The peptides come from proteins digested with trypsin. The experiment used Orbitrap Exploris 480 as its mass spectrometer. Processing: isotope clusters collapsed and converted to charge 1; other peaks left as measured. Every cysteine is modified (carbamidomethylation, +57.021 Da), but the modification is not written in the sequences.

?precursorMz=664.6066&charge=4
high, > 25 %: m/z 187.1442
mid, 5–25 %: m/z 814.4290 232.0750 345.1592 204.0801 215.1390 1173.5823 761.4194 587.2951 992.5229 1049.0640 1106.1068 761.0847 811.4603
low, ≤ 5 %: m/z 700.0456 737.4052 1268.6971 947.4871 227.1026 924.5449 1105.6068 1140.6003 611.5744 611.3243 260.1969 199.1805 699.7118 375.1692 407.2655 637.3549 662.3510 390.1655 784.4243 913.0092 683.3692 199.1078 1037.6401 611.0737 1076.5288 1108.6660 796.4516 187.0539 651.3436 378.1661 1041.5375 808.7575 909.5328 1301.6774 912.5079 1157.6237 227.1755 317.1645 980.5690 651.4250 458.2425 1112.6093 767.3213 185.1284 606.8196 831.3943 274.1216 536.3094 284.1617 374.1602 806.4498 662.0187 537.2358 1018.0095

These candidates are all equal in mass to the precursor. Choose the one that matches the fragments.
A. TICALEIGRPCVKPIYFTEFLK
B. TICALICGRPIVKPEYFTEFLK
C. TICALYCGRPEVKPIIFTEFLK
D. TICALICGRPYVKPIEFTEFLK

B, i.e. TICALICGRPIVKPEYFTEFLK. The counts of b and y ions that match are 15 for A, 22 for B, 13 for C and 16 for D.

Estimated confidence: near certain
Peaks accounted for: 260.1969 is y(2), 407.2655 is y(3), 536.3094 is y(4), 637.3549 is y(5), 784.4243 is y(6), 947.4871 is y(7), 1076.5288 is y(8), 1173.5823 is y(9), 587.2951 is y(9)^2, 1301.6774 is y(10), 651.3436 is y(10)^2, 912.5079 is y(15)^2, 992.5229 is y(16)^2, 662.0187 is y(16)^3, 1049.0640 is y(17)^2, 699.7118 is y(17)^3, 1105.6068 is y(18)^2, 737.4052 is y(18)^3, 761.0847 is y(19)^3, 814.4290 is y(20)^3, 611.0737 is y(20)^4, 215.1390 is b(2), 375.1692 is b(3), 187.1442 is a(2), 185.1284 is int. AL, 199.1078 is int. PE-CO, 199.1805 is int. LI-CO, 204.0801 is int. CA-CO, 227.1026 is int. PE, 227.1755 is int. LI, 232.0750 is int. CA, 274.1216 is int. IC, 345.1592 is int. ICA, 374.1602 is int. CGR, 378.1661 is int. FTE, 390.1655 is int. PEY, 458.2425 is int. ICAL, 537.2358 is int. PEYF, 767.3213 is int. PEYFTE, 611.3243 is y(20)^4+i, 611.5744 is y(20)^4+2i, 700.0456 is y(17)^3+i, 761.4194 is y(19)^3+i, 913.0092 is y(15)^2+i, 1106.1068 is y(18)^2+i